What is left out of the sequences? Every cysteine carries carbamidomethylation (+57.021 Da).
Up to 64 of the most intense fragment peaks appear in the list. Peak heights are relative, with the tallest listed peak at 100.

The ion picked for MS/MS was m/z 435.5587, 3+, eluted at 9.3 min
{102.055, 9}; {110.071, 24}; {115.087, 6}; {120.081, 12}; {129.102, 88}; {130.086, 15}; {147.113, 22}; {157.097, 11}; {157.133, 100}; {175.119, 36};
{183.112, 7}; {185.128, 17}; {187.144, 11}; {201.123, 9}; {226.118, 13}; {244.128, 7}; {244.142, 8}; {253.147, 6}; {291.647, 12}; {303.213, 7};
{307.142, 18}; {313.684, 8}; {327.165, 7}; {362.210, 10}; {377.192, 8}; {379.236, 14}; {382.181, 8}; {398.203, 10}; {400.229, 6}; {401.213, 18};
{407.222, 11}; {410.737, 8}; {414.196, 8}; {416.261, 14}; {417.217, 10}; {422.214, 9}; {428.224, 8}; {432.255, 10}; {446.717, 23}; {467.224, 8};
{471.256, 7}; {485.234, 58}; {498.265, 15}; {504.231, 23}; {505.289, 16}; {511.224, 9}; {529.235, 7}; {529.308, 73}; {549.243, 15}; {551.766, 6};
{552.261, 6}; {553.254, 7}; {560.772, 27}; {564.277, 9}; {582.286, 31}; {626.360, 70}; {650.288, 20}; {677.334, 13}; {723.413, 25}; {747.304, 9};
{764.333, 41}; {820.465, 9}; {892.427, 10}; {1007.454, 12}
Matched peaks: 157.13 -> a2, 129.10 -> y1-H2O, 764.33 -> y6, 560.77 -> y9++, 504.23 -> y8++, 446.72 -> y7++, 147.11 -> y1, 650.29 -> y5, 307.14 -> y2, 185.13 -> b2, 549.24 -> y4, 130.09 -> y1-NH3, 1007.45 -> y8, 892.43 -> y7, 747.30 -> y6-NH3, 471.26 -> internal-LDKN, 552.26 -> y9-NH3++, 551.77 -> y9-H2O++
Proposed sequence: AILDKNTNQCK - 99%
Formula: C53H93N17O19S
Mass error: -0.9 ppm
Bonds covered: 8 of 10
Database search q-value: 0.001
Protein: RNA-binding motif, single-stranded-interacting protein 3 (RBMS3, Q6XE24)
Position in protein: 92-102
Protein's organism: Homo sapiens
Neutral mass: 1303.654 Da
Residues whose order the peaks leave open: A1-I2, N8-Q9

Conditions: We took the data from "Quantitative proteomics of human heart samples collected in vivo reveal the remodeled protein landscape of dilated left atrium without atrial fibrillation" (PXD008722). The sample analysed here came from Homo sapiens. The sample: material: right atrium biopsy; clinical group: mitral valve regurgitation; fraction: 11. Digestion was done with trypsin. Run on Q Exactive, fragmented with HCD.